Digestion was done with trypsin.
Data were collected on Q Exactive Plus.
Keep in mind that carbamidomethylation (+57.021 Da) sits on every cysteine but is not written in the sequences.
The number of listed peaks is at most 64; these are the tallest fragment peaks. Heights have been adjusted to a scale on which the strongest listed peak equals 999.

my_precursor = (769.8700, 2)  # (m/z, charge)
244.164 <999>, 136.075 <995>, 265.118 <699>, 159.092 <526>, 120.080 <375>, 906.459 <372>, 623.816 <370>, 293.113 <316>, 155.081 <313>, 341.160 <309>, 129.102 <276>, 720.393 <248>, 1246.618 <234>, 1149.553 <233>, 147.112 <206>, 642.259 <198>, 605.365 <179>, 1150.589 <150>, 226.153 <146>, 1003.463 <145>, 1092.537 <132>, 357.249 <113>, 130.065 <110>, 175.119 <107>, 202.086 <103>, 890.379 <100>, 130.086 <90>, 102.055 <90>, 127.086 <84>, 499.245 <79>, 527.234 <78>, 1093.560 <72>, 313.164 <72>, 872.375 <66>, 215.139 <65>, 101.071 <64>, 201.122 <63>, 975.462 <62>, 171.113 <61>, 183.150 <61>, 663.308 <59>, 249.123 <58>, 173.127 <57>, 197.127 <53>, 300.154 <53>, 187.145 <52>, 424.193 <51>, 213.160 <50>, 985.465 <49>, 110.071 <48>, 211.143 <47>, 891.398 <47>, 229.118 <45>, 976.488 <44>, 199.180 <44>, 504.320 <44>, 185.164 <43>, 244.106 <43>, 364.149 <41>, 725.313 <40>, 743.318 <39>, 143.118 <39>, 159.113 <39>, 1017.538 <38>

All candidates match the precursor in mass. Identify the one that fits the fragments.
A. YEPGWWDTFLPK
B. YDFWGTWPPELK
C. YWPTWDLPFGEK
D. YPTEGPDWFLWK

A
Matched b and y ions per candidate: 12 for A, 1 for B, 2 for C and 1 for D.

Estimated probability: 0.99
Ions assigned: 102.055 = imm(E), 120.080 = imm(F), 127.086 = int PG-28, 129.102 = y1-18, 130.086 = y1-17, 136.075 = imm(Y), 147.112 = y1, 155.081 = int PG, 159.092 = imm(W), 183.150 = int LP-28, 211.143 = int LP, 226.153 = y2-18, 244.106 = int GW, 244.164 = y2, 249.123 = int TF, 265.118 = a2, 293.113 = b2, 341.160 = int PGW, 357.249 = y3, 364.149 = int DTF, 504.320 = y4, 605.365 = y5, 623.816 = y10^2+, 720.393 = y6, 906.459 = y7, 1092.537 = y8, 1149.553 = y9, 1246.618 = y10